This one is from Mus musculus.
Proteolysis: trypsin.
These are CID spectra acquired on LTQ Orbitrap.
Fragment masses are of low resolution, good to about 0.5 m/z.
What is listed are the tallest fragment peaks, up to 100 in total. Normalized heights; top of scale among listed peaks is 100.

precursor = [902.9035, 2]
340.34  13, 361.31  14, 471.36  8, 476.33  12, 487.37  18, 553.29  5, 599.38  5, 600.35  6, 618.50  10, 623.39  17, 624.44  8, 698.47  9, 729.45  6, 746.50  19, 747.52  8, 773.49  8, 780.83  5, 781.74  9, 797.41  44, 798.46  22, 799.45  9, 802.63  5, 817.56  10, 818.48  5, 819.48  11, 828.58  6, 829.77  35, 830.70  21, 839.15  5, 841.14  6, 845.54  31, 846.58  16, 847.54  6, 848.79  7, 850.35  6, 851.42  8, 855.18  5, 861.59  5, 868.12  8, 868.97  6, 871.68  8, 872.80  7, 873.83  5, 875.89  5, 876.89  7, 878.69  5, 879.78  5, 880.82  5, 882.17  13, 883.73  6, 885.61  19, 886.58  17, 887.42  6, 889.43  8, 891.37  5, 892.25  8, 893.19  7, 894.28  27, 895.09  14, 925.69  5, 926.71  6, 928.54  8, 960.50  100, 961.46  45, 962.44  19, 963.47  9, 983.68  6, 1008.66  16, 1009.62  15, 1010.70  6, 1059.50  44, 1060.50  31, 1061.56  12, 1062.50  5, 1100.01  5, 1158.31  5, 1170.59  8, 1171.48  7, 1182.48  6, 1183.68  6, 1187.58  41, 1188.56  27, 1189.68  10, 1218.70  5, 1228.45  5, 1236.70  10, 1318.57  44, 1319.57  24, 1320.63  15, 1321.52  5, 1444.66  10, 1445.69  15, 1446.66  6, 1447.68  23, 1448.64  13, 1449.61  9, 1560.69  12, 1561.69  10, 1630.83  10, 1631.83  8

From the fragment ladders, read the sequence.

The precursor sits at m/z 902.9035 with charge 2+, so the neutral mass is 1803.792 Da.

From a start of water plus a proton (19.018), the y ions read from the C-terminal end:
y? 361.31: +342.29 = tentatively R + W, order unknown
y? 476.33: +115.02 = D
y? 623.39: +147.06 = F
y? 797.41: +174.02 = tentatively S + S
y? 960.50: +163.09 = Y
y? 1059.50: +99.00 = V
y? 1187.58: +128.08 = K/Q
y? 1318.57: +130.99 = M
y? 1447.68: +129.11 = E
y? 1560.69: +113.01 = L/I
Delta (MH+ - last y): 244.11 = tentatively D + E, or F + P, or L/I + M, or M(+15.99) + P, order unknown

b series, read from the N-terminus, starting from a proton (1.007):
b? 487.37: +486.36 = a gap, left open
b? 618.50: +131.13 = M
b? 746.50: +128.00 = K/Q
b? 845.54: +99.04 = V
b? 1008.66: +163.12 = Y
b? 1444.66: +436.00 = a gap, left open
b? 1630.83: +186.17 = tentatively W, or A + D, or E + G, or S + V, order unknown
Subtract the last b ion from the whole peptide (MH+, less water): 155.96 = R

Together the steps give (244.11 Da)LEM(K/Q)VY(174.02 Da)FD(186.17 Da)R, with each open stretch written as its mass. Read L as L or I.

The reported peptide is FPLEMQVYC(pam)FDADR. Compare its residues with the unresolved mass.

FP accounts for the 244.11 gap (calc. 244.121).
C(pam) accounts for the 174.02 gap (calc. 174.046).
AD accounts for the 186.17 gap (calc. 186.064).
Total: 1803.796 Da calculated, 1803.792 Da from the precursor.

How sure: 0.90
Peak annotations:
  960.50 y7+
  961.46 y7+ 13C
  1059.50 y8+
  797.41 y6+
  1318.57 y10+
  1187.58 y9+
  829.77 y13++
  845.54 b7+
  1060.50 y8+ 13C
  894.28 precursor-H2O++
  1188.56 y9+ 13C
  1319.57 y10+ 13C
  1447.68 y11+
  798.46 y6+ 13C
  746.50 b6+
  487.37 b4+
  623.39 y5+
  846.58 b7+ 13C
  1008.66 b8+
  361.31 y3+
  340.34 b3-H2O+
  1448.64 y11+ 13C
  476.33 y4+
  1560.69 y12+
  1630.83 b13+
  618.50 b5+
  1561.69 y12+ 13C
  1444.66 b11+
  817.56 a7+
  1170.59 y9-NH3+
  1631.83 b13+ 13C
  747.52 b6+ 13C
  624.44 y5+ 13C
  1171.48 y9-NH3+ 13C
  600.35 b5-H2O+
  828.58 b7-NH3+
  729.45 b6-NH3+